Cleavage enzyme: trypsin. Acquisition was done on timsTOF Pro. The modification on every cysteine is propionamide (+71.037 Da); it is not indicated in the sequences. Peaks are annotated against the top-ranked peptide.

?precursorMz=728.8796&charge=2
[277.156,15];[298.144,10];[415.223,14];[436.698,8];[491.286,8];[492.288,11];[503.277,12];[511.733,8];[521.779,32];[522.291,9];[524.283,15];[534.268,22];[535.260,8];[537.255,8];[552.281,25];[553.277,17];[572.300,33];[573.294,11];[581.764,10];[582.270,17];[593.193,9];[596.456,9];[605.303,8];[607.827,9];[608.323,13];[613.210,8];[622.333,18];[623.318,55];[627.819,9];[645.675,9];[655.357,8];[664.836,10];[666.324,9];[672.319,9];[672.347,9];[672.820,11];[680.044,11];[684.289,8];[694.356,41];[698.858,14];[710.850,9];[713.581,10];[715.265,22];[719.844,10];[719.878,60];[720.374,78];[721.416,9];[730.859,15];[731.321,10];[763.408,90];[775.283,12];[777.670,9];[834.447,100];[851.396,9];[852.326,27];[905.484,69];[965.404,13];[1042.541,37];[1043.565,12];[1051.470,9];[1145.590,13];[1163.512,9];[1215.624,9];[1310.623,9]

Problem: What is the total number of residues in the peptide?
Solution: The peptide has 14 residues.

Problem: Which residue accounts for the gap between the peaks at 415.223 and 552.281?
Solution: With a residue mass of 137.059, histidine (H) matches the gap of 137.058.

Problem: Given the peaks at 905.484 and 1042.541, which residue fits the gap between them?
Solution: With a residue mass of 137.059, histidine (H) matches the gap of 137.057.

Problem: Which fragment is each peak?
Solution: b4 (415.223), y10++ (521.779), a5 (524.283), b5-H2O (534.268), y5-H2O (535.260), b5 (552.281), y5 (553.277), y11++ (572.300), b6-H2O (605.303), y12++ (607.827), y12++ iso1 (608.323), b6 (623.318), y13-H2O++ (655.357), b7 (694.356), precursor-H2O++ (719.878), precursor-NH3++ (720.374), y7 (763.408), y8 (834.447), y9 (905.484), y10 (1042.541)

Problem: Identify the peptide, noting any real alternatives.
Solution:
1. ELATHAAPLGSYAR, confident

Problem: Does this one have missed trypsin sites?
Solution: Zero.

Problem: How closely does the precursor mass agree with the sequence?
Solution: Compared with the calculated m/z (728.8808), the error amounts to -1.6 ppm.

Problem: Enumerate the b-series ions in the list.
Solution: b4, b5, b6 and b7.

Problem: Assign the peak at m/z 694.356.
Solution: m/z 694.356 is b7: the first 7 residues (ELATHAA), charge 1+.